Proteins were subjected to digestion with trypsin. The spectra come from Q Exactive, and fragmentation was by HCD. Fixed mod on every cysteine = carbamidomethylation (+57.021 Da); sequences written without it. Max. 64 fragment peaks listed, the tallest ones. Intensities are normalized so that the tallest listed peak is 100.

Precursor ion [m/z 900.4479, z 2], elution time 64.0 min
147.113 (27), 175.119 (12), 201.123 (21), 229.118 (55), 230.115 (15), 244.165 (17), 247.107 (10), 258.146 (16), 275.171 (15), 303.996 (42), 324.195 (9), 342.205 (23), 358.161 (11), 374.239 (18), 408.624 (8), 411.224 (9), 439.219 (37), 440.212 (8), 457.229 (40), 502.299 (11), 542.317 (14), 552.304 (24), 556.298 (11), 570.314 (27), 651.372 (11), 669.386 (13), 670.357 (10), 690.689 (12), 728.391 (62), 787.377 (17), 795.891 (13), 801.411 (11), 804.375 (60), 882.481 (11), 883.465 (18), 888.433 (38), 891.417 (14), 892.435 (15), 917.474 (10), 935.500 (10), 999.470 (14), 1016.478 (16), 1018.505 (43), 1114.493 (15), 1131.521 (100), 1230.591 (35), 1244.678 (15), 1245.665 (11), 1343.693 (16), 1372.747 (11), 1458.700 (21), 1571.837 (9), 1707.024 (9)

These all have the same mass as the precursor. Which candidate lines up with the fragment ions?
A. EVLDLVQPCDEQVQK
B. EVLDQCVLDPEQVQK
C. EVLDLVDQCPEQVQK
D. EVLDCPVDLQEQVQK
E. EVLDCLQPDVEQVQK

C; EVLDLVDQCPEQVQK. b and y ion matches: 12 for A, 9 for B, 15 for C, 8 for D and 8 for E.

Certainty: high
Fragment assignments:
ion	m/z
y1	147.11
a2	201.12
b2	229.12
y2-NH3	258.15
y2	275.17
b3-H2O	324.20
b3	342.21
y3	374.24
b4-H2O	439.22
b4	457.23
y4	502.30
a5	542.32
b5-H2O	552.30
b5	570.31
b6-H2O	651.37
b6	669.39
y6	728.39
y7	888.43
y8-NH3	999.47
y8	1016.48
y9-NH3	1114.49
y9	1131.52
y10	1230.59
y12	1458.70